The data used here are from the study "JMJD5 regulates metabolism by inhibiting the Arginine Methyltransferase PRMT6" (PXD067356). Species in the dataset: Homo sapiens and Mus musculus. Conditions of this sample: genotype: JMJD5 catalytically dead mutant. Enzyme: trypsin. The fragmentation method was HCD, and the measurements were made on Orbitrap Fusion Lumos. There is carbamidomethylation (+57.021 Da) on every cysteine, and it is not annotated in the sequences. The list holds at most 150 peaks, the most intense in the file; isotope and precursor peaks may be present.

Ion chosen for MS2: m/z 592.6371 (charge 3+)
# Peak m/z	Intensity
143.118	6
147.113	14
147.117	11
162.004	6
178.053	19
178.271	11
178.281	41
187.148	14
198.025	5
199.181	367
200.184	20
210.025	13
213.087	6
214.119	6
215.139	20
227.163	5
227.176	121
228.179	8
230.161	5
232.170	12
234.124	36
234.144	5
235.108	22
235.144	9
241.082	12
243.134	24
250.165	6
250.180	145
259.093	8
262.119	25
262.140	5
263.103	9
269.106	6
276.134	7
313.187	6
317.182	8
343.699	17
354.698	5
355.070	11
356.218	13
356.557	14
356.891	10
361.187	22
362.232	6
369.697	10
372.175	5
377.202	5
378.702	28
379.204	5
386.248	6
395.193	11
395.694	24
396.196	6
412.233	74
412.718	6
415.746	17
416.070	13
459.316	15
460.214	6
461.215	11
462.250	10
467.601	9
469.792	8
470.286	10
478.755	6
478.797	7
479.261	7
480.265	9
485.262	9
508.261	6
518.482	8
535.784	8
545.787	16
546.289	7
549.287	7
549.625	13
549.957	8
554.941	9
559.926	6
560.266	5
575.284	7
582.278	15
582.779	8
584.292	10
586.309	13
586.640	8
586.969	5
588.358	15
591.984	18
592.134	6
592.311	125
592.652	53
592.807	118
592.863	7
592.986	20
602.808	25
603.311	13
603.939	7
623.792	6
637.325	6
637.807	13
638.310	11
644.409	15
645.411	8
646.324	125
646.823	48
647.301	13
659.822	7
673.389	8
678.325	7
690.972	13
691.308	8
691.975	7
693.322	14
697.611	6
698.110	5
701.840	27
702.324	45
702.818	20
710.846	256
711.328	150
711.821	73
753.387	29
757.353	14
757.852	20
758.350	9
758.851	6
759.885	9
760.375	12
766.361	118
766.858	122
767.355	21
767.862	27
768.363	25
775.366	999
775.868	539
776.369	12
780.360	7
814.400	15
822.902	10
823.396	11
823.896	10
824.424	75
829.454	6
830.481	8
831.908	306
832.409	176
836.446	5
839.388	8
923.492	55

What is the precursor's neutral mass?
1774.889 Da, obtained as 3 × (m/z − 1.00728).

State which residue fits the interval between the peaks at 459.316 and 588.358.
Delta = 129.042; match: glutamate (E) (residue mass 129.043).

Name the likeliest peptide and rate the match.
LLEESNMELEERRK (confidence 99%)

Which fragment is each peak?
y12++ = 775.37, y12++ 13C = 775.87, a2 = 199.18, y13++ = 831.91, y11++ = 710.85, y13++ 13C = 832.41, y10++ = 646.32, y12-NH3++ = 766.86, b2 = 227.18, y12-H2O++ = 766.36, y10++ 13C = 646.82, y12-NH3++ 13C2 = 767.86, y11-H2O++ = 701.84, y12-NH3++ 13C3 = 768.36, y9++ = 602.81, int LE = 243.13, y12-NH3++ 13C = 767.36, a2 13C = 200.18, int LE-CO = 215.14, y6++ = 415.75, y8++ = 545.79, y3 = 459.32, y4 = 588.36, y1 = 147.11, b3 = 356.22, y9++ 13C = 603.31, y10-NH3++ = 637.81, y12++ 13C2 = 776.37, int EE-H2O = 241.08, y13-H2O++ 13C = 823.40, y10-NH3++ 13C = 638.31, y13-H2O++ = 822.90, y13-H2O++ 13C2 = 823.90, y7++ = 480.27, b4 = 485.26, y13+++ = 554.94, int EE = 259.09, y6 = 830.48, b2 13C = 228.18, y8++ 13C = 546.29, y10-H2O++ = 637.33, y3++ = 230.16, int LEE = 372.18